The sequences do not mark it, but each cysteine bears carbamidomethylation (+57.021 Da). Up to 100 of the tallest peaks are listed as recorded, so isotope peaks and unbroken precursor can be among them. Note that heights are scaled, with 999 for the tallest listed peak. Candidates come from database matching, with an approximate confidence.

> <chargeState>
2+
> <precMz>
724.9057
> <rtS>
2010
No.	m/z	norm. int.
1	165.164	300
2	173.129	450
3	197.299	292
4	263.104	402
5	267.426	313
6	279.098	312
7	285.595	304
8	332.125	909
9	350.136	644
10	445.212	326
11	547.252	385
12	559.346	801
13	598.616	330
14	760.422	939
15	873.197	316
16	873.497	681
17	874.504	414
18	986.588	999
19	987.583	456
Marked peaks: 986.588 (y9+), 760.422 (y7+), 332.125 (b3-H2O+), 559.346 (y5+), 873.497 (y8+), 350.136 (b3+), 987.583 (y9+ 13C), 874.504 (y8+ 13C), 263.104 (b2+), 445.212 (b4-H2O+)
Leading candidate: FDSILLNSPTITK
P(correct): 0.99
Elemental formula: C66H109N15O21
Precursor mass error: +3.2 ppm
Share of listed intensity explained: 69%
Cleavages seen: 6 of 12
Measured neutral mass: 1447.797 Da

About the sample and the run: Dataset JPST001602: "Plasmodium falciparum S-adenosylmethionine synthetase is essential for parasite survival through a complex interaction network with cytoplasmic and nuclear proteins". Conditions of this sample: organism: Plasmodium falciparum; strain: NF54; extract: streptavidin pull-down of biotinylated proteins; method: nanoLC-MS/MS Orbitrap Exploris 480 DDA positive mode. Digestion enzyme: trypsin. Peptides were fragmented with HCD.